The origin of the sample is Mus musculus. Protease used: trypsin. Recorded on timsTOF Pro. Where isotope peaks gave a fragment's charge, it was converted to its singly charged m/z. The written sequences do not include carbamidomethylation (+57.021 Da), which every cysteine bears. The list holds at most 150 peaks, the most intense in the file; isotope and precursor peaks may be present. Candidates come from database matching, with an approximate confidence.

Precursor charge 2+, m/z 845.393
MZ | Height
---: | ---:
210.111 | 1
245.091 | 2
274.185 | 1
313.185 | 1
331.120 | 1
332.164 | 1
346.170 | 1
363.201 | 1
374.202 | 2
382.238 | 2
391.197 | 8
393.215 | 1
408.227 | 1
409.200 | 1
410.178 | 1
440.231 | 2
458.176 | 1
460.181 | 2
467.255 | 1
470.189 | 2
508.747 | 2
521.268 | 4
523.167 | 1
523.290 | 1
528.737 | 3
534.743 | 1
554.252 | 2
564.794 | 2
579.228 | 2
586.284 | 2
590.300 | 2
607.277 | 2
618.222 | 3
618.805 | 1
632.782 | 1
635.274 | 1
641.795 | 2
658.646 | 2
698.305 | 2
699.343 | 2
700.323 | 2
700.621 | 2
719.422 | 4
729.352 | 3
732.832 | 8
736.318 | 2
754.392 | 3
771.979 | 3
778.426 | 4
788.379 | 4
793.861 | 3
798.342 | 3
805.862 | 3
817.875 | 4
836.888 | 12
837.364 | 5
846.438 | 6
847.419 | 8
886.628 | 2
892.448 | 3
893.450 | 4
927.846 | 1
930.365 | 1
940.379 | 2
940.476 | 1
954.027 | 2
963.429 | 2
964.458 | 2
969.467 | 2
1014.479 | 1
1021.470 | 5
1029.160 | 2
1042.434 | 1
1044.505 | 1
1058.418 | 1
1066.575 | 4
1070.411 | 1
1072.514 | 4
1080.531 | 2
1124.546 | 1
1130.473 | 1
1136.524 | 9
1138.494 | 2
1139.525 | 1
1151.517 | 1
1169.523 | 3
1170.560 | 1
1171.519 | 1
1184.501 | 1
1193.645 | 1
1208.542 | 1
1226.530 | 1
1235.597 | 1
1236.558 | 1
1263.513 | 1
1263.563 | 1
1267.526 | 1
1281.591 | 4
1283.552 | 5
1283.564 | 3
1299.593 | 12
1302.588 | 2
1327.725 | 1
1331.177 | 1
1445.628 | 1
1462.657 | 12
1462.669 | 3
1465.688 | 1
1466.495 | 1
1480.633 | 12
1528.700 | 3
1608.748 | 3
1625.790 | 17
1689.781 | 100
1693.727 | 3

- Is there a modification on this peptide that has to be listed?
  Yes. On the peptide: oxidation on M12.

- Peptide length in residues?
  Number of residues: 13.

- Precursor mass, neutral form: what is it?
  Multiplying (m/z − 1.00728) by 2 gives a neutral mass of 1688.771 Da.

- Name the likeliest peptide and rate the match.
  NLYYDEDQKLNM[Oxidation]K (0.99)

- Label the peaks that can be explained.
  363.201 -> a3; 391.197 -> b3; 521.268 -> y4; 523.167 -> internal YDED; 554.252 -> b4; 641.795 -> b10++; 788.379 -> y12++; 798.342 -> b6; 836.888 -> parent-NH3++; 892.448 -> y7; 1136.524 -> y9; 1151.517 -> b9-H2O; 1169.523 -> b9; 1235.597 -> y10-CH4SO; 1281.591 -> y10-H2O; 1299.593 -> y10; 1445.628 -> y11-NH3; 1462.657 -> y11; 1689.781 -> parent

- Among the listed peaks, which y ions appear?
  y4, y7, y9, y10, y11 and y12.

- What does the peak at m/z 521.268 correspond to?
  m/z 521.268, ion y4, the last 4 residues (LNMK), charge 1+.